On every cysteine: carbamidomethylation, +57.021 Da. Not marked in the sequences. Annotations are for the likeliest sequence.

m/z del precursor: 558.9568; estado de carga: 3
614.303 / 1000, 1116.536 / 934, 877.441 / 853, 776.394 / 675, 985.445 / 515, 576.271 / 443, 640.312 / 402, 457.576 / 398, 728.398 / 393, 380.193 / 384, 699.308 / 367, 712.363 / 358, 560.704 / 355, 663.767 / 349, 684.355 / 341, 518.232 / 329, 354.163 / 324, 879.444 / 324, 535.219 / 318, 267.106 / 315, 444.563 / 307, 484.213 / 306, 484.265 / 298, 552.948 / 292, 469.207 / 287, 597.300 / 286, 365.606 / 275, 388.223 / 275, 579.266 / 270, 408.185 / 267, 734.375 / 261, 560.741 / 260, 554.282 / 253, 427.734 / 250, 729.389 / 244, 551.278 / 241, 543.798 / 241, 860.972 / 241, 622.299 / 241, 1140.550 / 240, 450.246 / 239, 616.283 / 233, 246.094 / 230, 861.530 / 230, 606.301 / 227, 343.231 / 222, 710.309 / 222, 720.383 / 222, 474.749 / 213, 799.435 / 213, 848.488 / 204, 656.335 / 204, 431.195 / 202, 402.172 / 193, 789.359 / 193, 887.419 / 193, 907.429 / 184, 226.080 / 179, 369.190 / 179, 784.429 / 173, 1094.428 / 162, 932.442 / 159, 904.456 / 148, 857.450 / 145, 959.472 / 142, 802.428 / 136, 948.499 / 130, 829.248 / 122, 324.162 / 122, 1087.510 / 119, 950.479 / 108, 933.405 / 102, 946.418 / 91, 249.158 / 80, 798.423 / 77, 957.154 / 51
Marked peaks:
mz,ion
576.271,y4
776.394,y6
877.441,y7
474.749,y8 2+
614.303,b5
798.423,b7
450.246,b8 2+
380.193,y6-NH3 2+
597.300,b5-NH3
606.301,b11-NH3 2+
343.231,a3
552.948,precursor-H2O 3+
Interpretation: KELENLATSLEHYK
Conf.: 0.90
Mods: none
Observed mass: 1673.849 Da
Order not fixed by the main ion series: K1-N5, S9-L10, E11-K14

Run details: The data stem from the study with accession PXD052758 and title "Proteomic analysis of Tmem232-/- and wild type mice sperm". The sample under study is from Mus musculus. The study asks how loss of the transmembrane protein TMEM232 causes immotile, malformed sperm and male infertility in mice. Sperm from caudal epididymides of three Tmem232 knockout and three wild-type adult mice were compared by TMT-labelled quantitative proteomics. Sample conditions: material: sperm from caudal epididymis; time: 8 weeks old; multiplexed genotypes: Tmem232 knockout and wild type. The digesting enzyme was trypsin. MS/MS acquired on timsTOF Pro. Peaks come from MaxQuant's processed lists, in which most multiply charged fragments are given as 1+.